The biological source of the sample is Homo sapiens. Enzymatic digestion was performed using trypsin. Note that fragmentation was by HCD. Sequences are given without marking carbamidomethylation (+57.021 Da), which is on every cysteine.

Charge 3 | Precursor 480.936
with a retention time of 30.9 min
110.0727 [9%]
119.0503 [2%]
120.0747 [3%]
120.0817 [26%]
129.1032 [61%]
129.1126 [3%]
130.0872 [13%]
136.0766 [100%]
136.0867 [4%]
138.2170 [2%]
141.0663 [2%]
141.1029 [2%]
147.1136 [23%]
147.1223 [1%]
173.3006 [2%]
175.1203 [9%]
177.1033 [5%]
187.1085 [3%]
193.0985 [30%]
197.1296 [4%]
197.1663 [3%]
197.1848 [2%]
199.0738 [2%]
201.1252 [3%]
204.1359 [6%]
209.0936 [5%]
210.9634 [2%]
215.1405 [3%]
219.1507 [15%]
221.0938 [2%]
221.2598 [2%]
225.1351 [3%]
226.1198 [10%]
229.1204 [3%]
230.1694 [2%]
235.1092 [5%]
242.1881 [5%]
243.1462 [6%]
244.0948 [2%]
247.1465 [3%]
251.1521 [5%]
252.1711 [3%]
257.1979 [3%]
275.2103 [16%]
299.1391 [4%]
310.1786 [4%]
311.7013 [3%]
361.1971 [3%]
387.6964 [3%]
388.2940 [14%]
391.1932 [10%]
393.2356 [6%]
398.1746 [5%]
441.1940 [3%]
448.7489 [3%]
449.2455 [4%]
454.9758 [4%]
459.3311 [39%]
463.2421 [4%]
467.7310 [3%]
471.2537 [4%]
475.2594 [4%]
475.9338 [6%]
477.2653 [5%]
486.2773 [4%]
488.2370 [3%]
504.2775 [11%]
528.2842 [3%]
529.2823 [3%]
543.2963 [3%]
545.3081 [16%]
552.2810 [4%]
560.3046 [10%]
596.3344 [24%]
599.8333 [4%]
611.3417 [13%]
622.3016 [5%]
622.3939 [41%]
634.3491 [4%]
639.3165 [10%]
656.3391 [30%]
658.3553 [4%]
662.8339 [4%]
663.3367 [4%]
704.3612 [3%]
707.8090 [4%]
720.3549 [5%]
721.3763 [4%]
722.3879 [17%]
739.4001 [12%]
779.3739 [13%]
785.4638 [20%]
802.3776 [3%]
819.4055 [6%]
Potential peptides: {"NKLDGQYYAIKK": "99%"}
Formula: C66H105N17O19
Calculated monoisotopic mass: 1439.7773 Da
Explained intensity: 54%
Bond coverage: 9 of 11
Protein's organism: Homo sapiens
Identified fragments:
- 129.1032: y1-H2O
- 130.0872: y1-NH3
- 136.0766: immonium Y
- 147.1136: y1
- 201.1252: internal LD-CO
- 225.1351: b2-H2O
- 226.1198: b2-NH3
- 229.1204: internal LD
- 230.1694: y4^2
- 235.1092: internal YA
- 242.1881: internal KL
- 243.1462: b2
- 257.1979: y2-H2O
- 275.2103: y2
- 311.7013: y5^2
- 388.2940: y3
- 393.2356: y6^2
- 398.1746: internal YYA
- 448.7489: y7-NH3^2
- 459.3311: y4
- 471.2537: b4
- 475.2594: precursor-NH3^3
- 477.2653: y8-NH3^2
- 528.2842: b5
- 599.8333: y10^2
- 622.3939: y5
- 639.3165: b6-NH3
- 656.3391: b6
- 785.4638: y6
- 802.3776: b7-NH3
- 819.4055: b7